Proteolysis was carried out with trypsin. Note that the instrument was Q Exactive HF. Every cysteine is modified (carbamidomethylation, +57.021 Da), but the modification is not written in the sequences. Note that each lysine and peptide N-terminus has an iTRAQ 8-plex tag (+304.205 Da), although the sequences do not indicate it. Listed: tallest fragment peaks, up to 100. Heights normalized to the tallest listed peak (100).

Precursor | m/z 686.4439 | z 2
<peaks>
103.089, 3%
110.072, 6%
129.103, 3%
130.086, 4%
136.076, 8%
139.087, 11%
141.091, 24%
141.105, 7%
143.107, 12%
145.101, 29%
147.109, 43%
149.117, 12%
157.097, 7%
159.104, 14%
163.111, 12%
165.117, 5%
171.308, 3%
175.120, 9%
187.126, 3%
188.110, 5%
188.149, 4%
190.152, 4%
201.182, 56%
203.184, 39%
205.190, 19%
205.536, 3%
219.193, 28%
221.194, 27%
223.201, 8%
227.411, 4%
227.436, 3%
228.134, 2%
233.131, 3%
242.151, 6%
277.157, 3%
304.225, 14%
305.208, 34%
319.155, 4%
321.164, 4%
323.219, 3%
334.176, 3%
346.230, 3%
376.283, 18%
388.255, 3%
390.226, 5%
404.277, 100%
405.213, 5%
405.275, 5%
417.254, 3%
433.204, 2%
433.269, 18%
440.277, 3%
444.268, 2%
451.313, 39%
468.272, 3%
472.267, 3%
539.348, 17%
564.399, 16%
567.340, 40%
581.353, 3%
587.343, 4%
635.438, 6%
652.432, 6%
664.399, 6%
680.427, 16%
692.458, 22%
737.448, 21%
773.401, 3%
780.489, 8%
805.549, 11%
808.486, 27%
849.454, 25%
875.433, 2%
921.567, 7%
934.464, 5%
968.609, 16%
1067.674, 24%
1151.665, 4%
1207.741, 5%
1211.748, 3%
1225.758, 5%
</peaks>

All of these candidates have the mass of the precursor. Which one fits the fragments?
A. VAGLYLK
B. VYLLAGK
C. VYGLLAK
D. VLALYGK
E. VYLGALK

E = VYLGALK. The b and y ion matches total 6 for A, 8 for B, 8 for C, 4 for D and 12 for E.

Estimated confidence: near certain
Peak annotations: 404.277: b1+ | 567.340: b2+ | 451.313: y1+ | 808.486: b5+ | 692.458: y4+ | 737.448: b4+ | 376.283: a1+ | 539.348: a2+ | 968.609: y6+ | 564.399: y2+ | 680.427: b3+ | 805.549: y5+ | 780.489: a5+ | 136.076: immonium Y | 921.567: b6+ | 652.432: a3+ | 635.438: y3+ | 242.151: internal-LGA | 405.213: internal-YLGA | 334.176: internal-YLG